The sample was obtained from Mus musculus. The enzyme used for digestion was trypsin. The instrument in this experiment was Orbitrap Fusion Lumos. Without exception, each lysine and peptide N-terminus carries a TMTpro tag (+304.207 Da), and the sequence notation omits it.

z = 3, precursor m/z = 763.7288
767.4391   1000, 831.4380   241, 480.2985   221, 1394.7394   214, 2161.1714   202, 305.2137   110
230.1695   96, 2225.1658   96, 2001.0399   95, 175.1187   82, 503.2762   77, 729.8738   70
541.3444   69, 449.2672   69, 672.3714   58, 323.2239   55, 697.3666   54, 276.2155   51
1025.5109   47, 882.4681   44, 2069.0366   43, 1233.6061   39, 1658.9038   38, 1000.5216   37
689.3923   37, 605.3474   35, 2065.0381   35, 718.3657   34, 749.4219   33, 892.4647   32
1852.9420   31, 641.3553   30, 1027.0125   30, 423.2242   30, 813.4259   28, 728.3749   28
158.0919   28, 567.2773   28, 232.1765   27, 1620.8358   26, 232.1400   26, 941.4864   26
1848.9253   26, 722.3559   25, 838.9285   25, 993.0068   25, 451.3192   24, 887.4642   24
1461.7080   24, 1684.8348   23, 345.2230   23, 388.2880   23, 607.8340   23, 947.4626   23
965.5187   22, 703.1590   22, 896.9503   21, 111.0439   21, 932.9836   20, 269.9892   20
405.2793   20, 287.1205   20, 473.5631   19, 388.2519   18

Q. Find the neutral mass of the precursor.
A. Using (m/z − 1.00728) × 3, the mass is 2288.165 Da.

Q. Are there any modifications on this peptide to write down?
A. Yes. Modification list: oxidation on M1 and oxidation on M11.

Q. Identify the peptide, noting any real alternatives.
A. M[+15.9949]DTNKEDPELM[+15.9949]LGR [0.99]

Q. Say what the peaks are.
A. 158.0919 = y_1-NH3; 175.1187 = y_1; 232.1400 = y_2; 305.2137 = whole tag; 345.2230 = y_3; 503.2762 = b_2-CH4SO; 541.3444 = y_5-CH4SO; 567.2773 = b_2; 605.3474 = y_5; 607.8340 = b_5++; 718.3657 = b_4-CH4SO; 729.8738 = b_7++; 767.4391 = y_7-CH4SO; 813.4259 = y_7-H2O; 831.4380 = y_7; 882.4681 = y_8-CH4SO; 1394.7394 = b_7-CH4SO; 1620.8358 = b_9-CH4SO; 1658.9038 = y_12-CH4SO; 1684.8348 = b_9